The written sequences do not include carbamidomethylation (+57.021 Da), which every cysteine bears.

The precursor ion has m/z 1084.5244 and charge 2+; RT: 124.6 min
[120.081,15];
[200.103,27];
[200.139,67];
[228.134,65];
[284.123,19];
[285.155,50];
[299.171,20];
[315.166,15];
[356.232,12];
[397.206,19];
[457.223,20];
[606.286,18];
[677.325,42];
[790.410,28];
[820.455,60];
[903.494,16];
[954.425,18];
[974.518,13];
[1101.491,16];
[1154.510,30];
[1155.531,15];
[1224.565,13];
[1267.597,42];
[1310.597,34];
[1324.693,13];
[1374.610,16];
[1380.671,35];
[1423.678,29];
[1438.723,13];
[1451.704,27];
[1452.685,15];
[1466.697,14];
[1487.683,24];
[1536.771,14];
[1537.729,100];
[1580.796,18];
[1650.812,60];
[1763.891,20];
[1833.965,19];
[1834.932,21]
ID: GNLPDAILCISDEEAIGIMH
Certainty: likely
Labelled peaks: b3+ 285.155, y4+ 457.223, y10+ 1101.491, y12+ 1374.610, y13+ 1487.683

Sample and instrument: Sample: Staphylococcus aureus. Digestion was done with trypsin. Measurements were performed with Orbitrap Fusion Lumos as the instrument.